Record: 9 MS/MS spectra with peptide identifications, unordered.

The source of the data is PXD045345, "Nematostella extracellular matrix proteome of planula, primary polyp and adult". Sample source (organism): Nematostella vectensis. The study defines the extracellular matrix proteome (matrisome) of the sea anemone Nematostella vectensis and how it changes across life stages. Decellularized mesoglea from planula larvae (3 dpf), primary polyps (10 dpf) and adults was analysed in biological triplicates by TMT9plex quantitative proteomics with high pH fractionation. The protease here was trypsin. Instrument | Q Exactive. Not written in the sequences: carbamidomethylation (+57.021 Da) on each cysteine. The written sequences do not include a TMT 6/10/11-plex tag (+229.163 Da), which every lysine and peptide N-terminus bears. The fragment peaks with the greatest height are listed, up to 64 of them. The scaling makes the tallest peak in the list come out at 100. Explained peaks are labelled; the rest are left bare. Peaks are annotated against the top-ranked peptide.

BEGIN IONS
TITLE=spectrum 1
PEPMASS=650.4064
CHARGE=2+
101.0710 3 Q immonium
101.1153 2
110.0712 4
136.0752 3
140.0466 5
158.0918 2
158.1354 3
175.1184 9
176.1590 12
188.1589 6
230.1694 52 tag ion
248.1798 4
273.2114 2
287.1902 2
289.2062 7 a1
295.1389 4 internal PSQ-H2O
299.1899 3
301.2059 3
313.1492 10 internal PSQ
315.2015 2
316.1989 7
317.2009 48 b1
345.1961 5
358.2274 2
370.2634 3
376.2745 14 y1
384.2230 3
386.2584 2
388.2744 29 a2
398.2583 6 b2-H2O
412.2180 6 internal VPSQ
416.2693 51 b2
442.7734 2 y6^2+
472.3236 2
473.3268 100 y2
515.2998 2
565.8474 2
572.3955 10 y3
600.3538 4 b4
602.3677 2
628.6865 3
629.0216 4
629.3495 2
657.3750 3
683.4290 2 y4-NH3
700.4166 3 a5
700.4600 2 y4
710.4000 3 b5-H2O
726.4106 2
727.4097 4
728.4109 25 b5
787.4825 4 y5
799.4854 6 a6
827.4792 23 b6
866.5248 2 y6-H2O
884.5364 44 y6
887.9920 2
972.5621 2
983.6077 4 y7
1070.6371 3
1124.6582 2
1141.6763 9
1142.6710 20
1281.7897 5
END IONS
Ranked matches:
* SVPSQVPK	99%
Share of listed intensity explained: 75%
Organism: Nematostella vectensis
Precursor neutral mass: 1298.798 Da
Order taken from the database: none

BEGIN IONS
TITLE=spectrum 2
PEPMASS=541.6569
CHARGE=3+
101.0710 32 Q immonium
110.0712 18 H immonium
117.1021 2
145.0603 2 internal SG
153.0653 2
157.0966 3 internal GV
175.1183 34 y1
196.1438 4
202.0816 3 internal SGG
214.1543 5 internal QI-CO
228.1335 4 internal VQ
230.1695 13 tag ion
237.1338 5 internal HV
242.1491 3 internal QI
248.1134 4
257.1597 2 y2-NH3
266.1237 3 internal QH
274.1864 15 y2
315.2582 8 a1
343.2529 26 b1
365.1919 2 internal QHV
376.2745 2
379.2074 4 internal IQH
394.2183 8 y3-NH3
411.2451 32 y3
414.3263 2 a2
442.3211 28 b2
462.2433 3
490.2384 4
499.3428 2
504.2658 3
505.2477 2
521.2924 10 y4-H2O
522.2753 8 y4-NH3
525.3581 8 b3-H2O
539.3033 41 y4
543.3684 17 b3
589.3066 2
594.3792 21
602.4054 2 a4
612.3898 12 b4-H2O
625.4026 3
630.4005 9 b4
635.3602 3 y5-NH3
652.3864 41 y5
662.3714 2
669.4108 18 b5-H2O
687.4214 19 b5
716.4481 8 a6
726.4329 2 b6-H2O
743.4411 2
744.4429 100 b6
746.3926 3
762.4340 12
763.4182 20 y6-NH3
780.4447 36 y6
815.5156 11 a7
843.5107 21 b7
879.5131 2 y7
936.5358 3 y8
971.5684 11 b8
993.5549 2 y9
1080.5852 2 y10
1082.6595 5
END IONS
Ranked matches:
* IVTSGGVQIQHVR	99%
Share of listed intensity explained: 90%
Organism: Nematostella vectensis
Precursor neutral mass: 1621.949 Da
Order taken from the database: none

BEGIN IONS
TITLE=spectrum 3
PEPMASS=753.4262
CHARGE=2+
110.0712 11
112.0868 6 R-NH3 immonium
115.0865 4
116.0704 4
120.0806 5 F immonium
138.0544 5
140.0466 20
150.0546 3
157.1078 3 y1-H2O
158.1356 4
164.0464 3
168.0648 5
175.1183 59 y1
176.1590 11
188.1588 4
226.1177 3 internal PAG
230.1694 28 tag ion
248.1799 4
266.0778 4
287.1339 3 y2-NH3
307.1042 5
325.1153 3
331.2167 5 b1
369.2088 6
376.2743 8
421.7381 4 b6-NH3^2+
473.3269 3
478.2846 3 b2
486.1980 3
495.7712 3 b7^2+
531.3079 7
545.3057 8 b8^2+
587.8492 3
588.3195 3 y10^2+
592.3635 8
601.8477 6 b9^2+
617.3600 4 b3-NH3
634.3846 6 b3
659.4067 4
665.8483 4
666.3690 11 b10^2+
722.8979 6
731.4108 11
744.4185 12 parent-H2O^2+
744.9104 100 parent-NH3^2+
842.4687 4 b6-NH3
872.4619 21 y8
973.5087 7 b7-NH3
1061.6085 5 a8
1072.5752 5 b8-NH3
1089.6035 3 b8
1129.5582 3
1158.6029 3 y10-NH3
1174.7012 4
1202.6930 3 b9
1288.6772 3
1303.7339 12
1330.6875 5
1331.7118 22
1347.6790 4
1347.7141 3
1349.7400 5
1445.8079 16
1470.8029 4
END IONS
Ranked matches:
* TFRPAGMVIER	99%
Share of listed intensity explained: 58%
Organism: Nematostella vectensis
Precursor neutral mass: 1504.838 Da
Order taken from the database: P4-M7

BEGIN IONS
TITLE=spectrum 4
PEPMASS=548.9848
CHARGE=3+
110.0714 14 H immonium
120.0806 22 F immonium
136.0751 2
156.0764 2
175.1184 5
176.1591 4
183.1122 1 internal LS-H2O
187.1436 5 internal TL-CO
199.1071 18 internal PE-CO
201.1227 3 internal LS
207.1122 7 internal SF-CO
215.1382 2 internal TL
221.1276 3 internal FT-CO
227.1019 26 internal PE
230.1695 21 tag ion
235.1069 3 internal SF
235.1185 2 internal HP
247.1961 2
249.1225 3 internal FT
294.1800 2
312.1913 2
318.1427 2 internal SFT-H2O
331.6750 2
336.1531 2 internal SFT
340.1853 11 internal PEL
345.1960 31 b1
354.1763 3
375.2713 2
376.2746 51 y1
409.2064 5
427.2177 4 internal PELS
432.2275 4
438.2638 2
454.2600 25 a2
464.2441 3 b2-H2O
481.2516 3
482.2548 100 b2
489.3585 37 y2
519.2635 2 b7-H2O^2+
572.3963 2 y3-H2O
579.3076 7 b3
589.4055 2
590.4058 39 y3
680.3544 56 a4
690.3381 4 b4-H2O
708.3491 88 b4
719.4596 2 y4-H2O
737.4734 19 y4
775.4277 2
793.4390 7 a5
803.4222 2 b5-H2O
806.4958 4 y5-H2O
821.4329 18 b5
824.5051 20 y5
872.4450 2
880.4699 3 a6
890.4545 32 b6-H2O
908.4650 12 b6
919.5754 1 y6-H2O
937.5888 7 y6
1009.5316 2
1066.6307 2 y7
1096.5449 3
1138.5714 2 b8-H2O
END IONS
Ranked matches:
* DHPELSFTLK	99%
Share of listed intensity explained: 93%
Organism: Nematostella vectensis
Precursor neutral mass: 1643.933 Da
Order taken from the database: none

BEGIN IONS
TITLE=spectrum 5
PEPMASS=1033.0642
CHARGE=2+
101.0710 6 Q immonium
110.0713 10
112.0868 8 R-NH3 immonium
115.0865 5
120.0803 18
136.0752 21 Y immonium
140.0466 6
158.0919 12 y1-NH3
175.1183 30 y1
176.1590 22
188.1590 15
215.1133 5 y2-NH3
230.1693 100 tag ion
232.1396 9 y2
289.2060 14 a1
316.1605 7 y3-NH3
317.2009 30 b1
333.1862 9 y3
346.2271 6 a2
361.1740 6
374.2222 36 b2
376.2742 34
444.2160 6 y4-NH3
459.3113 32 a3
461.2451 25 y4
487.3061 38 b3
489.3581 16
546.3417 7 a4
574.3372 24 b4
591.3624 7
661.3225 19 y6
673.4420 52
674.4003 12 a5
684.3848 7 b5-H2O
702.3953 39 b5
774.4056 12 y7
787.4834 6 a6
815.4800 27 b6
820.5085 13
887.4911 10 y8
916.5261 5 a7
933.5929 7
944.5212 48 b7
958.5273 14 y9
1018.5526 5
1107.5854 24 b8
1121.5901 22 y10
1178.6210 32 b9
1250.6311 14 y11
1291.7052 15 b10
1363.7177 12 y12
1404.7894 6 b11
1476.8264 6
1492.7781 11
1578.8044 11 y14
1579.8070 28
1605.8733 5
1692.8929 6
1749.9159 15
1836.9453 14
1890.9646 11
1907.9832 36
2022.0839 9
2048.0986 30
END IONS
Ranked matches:
* SGLSQLEYALIAEQTGR	99%
Share of listed intensity explained: 66%
Organism: Nematostella vectensis
Precursor neutral mass: 2064.114 Da
Order taken from the database: A12-E13

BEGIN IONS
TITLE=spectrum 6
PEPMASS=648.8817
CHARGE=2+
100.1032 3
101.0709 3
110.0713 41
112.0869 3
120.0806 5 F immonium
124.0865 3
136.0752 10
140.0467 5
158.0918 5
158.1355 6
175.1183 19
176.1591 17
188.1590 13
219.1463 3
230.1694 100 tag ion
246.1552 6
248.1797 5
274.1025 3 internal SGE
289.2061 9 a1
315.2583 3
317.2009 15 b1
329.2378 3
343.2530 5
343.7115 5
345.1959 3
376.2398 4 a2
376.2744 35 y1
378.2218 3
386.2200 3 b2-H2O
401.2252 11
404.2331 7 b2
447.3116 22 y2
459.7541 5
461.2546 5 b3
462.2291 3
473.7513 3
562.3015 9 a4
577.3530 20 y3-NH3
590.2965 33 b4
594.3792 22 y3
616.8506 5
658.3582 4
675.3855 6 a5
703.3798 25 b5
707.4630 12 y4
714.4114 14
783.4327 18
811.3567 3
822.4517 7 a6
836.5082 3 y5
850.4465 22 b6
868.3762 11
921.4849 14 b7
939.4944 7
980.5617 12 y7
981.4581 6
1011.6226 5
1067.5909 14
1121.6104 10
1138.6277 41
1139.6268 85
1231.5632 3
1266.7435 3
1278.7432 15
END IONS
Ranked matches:
* SSGELFAK	99%
Share of listed intensity explained: 48%
Organism: Nematostella vectensis
Precursor neutral mass: 1295.749 Da
Order taken from the database: none

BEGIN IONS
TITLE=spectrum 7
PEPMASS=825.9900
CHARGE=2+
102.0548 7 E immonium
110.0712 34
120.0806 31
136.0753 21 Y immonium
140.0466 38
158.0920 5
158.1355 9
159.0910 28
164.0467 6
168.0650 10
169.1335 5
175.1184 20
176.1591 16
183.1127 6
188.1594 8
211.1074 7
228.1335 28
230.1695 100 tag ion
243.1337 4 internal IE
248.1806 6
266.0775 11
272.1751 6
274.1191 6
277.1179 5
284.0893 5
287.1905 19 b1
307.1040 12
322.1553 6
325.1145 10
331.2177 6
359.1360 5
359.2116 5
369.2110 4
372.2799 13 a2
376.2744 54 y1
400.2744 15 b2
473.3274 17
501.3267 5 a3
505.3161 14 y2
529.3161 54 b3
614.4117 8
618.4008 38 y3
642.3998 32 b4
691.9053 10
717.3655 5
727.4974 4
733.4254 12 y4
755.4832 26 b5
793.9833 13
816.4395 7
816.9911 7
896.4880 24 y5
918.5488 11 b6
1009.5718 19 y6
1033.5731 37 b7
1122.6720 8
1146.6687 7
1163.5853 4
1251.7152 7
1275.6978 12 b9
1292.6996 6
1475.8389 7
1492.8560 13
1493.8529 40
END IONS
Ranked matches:
* GIEIIYDLEK	99%
Share of listed intensity explained: 51%
Organism: Nematostella vectensis
Precursor neutral mass: 1649.965 Da
Order taken from the database: none

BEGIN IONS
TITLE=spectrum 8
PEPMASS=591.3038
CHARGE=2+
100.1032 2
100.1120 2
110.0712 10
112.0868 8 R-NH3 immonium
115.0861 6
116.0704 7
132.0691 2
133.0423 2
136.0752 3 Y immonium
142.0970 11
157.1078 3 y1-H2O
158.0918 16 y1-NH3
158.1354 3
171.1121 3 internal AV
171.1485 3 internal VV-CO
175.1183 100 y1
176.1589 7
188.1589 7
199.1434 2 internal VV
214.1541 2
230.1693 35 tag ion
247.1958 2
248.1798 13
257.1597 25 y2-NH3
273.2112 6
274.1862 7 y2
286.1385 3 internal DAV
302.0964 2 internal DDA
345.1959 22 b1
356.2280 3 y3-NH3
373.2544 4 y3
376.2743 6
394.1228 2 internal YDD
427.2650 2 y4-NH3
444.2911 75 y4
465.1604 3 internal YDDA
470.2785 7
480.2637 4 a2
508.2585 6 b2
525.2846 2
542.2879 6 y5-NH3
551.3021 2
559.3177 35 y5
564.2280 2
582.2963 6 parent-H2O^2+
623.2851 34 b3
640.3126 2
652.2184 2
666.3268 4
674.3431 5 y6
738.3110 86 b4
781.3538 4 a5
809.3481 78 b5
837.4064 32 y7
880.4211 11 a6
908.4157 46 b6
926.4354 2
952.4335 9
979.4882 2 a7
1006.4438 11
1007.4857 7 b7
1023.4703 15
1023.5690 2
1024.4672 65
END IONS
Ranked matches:
* DYDDAVVR	99%
Share of listed intensity explained: 76%
Organism: Nematostella vectensis
Precursor neutral mass: 1180.593 Da
Order taken from the database: none

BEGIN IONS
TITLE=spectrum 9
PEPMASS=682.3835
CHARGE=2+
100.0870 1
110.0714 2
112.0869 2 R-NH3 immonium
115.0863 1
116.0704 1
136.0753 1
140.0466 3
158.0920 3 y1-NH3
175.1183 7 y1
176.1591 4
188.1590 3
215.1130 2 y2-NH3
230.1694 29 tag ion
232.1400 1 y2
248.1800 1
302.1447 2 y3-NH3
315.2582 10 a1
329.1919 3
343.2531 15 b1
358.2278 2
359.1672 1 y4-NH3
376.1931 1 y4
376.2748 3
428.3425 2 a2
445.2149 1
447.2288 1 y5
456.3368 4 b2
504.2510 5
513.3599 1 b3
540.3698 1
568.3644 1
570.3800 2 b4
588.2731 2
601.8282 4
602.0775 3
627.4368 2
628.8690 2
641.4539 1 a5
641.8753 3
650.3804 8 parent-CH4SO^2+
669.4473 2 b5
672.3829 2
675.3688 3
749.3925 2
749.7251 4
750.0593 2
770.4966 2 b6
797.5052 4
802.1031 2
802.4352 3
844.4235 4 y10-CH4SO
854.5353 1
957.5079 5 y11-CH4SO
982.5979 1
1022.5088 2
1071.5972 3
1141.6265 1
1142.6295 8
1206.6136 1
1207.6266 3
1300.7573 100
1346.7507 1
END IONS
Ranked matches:
* IIGGVTM(ox)AGSGR	99%
Share of listed intensity explained: 35%
Organism: Nematostella vectensis
Precursor neutral mass: 1362.752 Da
Order taken from the database: G9-S10